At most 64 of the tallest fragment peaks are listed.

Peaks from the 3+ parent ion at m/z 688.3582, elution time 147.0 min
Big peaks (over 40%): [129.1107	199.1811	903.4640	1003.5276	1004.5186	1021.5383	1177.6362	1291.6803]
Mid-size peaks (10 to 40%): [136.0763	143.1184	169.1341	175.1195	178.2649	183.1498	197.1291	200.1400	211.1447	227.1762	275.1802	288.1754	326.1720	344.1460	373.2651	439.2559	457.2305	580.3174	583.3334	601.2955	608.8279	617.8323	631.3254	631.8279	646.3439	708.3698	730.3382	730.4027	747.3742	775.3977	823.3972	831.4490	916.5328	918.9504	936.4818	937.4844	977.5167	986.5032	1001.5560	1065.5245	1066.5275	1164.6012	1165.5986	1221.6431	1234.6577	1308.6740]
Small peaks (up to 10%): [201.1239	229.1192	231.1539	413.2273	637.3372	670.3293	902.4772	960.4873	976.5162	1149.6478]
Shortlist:
#1 LIDDINASGYGLTFGLHTR (confidence 99%)
Molecular formula: C92H143N25O29
Calculated monoisotopic mass: 2062.0484 Da
Precursor error: +2.1 ppm
Share of listed intensity explained: 21%
Backbone bonds with an ion: 11 of 18
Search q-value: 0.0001
Protein match: Bifunctional protein PutA (putA, Q2JYR2)
Location: 961-979
Species: Rhizobium etli
Observed mass: 2062.053 Da
Fragment ions:
Y immonium	136.0763
y1	175.1195
a2	199.1811
b2	227.1762
int IDD	344.1460
y3	413.2273
b4	457.2305
y5	583.3334
y6	730.4027
y14++	747.3742
y7	831.4490
y17++	918.9504
y9	1001.5560
y11	1221.6431
y12	1308.6740
Probably co-isolated: LPVEIDVASEFR/2 at m/z 687.87, with b2 211.1447, b4 439.2559, y6 708.3698, y7 823.3972, y8 936.4818, y9 1065.5245, y10 1164.6012

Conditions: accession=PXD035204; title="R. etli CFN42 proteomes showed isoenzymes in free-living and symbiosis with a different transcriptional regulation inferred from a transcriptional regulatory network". organism=Rhizobium etli CFN 42. Experimental condition: strain: CFN42; material: free-living cells; setting: free-living culture; time: 6 h growth; medium: minimal medium with ammonium chloride and succinate. Digestion of the proteins employed trypsin. Instrument: LTQ (fragmentation by HCD).